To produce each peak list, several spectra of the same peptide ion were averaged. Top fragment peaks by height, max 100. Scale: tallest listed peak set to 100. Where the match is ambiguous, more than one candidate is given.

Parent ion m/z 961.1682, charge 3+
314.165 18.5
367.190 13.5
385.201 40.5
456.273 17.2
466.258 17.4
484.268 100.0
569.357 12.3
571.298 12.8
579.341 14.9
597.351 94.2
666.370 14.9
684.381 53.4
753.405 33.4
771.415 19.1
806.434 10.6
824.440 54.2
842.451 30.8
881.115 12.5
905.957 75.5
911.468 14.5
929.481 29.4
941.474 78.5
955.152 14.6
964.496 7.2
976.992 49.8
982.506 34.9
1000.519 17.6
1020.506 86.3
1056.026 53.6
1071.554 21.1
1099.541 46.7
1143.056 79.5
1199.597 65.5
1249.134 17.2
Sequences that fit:
#1 EIAAVLSSASAAPAESSAAAVDHLTSLVSR - 0.90
Modifications: none; Elemental formula: C122H205N35O45; Calculated mass: 2880.4829 Da
Annotated peaks: 905.96 y18++, 941.47 y19++, 976.99 y20++, 1020.51 y21++, 1056.03 y22++, 1099.54 y23++, 1143.06 y24++, 1199.60 y25++, 1249.13 y26++, 314.17 b3, 385.20 b4, 484.27 b5, 597.35 b6, 684.38 b7, 771.42 b8, 842.45 b9, 929.48 b10, 1000.52 b11, 1071.55 b12, 367.19 b4-H2O, 466.26 b5-H2O, 579.34 b6-H2O, 666.37 b7-H2O, 753.41 b8-H2O, 824.44 b9-H2O, 911.47 b10-H2O, 982.51 b11-H2O, 456.27 a5, 569.36 a6, 955.15 parent-H2O+++

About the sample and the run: Sample: Zea mays. Fragment ions were generated by CID.